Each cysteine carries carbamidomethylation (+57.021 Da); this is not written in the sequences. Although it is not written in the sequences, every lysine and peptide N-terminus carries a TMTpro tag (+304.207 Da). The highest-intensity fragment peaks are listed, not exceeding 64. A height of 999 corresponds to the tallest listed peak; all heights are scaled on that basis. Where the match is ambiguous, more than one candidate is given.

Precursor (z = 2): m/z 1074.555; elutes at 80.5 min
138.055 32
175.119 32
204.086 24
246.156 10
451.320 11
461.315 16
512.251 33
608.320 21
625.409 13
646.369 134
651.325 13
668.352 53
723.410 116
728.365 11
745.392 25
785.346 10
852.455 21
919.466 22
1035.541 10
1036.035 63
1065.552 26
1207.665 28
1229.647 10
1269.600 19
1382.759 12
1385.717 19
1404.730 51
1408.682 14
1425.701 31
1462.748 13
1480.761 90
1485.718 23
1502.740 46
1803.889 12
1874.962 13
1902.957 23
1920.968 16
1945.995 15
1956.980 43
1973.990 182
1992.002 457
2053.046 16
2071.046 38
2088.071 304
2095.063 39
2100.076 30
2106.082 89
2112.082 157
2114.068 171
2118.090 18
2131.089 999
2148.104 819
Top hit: RFDEILEASDGIMVAR, carrying a sodium ion in place of a proton (+21.982 Da) at an undetermined site
Confidence: high, 90%
Not ruled out: n/a
Neutral mass: 2147.095 Da
Fragment annotation: 175.119 (y1+ +R), 246.156 (y2+ +A), 646.369 (y6+), 919.466 (y9+ +ASD), 1425.701 (y13+), 461.315 (b1+ +R), 723.410 (b3+ +FD), 852.455 (b4+ +E), 1229.647 (b7+ +ILE[Cation:Na]), 1502.740 (b10+ +ASD), 1803.889 (b13+ +GIM), 1902.957 (b14+ +V), 1973.990 (b15+ +A), 1408.682 (y13-NH3+), 1485.718 (b10-NH3+), 1956.980 (b15-NH3+), 1874.962 (a14+), 1945.995 (a15+), 1065.552 (precursor-H2O++), 2148.104 (precursor+)

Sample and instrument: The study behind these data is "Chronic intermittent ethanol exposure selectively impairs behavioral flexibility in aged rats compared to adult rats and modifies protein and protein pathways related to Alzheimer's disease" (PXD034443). The sample comes from Rattus norvegicus. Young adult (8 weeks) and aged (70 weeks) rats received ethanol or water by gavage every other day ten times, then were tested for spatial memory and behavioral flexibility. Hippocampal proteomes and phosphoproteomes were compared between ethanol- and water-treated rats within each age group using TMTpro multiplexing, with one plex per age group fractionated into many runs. Sample conditions: material: hippocampus; time: young adult (8 weeks old at start); tmt mix: ethanol gavage and water gavage rats; fraction: 24. The peptides come from proteins digested with trypsin. The data come from Q Exactive HF.